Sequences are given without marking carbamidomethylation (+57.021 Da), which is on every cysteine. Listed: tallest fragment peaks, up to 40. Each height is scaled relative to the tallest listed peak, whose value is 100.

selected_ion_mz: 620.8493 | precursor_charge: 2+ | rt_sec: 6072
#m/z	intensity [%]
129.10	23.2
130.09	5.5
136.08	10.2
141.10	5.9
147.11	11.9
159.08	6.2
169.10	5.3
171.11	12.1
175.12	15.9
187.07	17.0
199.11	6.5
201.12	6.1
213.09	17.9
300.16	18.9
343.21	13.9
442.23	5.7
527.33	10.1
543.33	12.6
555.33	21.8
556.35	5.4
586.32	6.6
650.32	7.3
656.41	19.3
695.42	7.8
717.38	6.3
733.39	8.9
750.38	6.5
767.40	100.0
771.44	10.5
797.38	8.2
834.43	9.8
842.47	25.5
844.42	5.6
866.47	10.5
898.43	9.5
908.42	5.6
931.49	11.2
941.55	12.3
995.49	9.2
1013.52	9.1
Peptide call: DALVADLPGLTR
ID confidence: near certain, 99%
Other candidates: -
Modifications: none
Chemical formula: C54H93N15O18
Monoisotopic mass: 1239.6823 Da
Mass error: +1.4 ppm
Bonds covered: 7 of 11
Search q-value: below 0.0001
From protein: GTPase Der (der, Q1LLJ5)
Residues: 27-38
Protein's organism: Cupriavidus metallidurans
Order not fixed by the main ion series: D1-A2, P8-T11
Explained peaks: y1 at 175.12, y5 at 543.33, y6 at 656.41, y7 at 771.44, y8 at 842.47, b2 at 187.07, b3 at 300.16, a2 at 159.08

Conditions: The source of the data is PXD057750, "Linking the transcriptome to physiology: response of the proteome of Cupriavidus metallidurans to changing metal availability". This sample is of Cupriavidus metallidurans CH34 origin. Recorded for this sample: medium: Tris-buffered mineral salt medium with sodium gluconate. Digested with trypsin. Which instrument and fragmentation? Orbitrap Exploris 480 and HCD.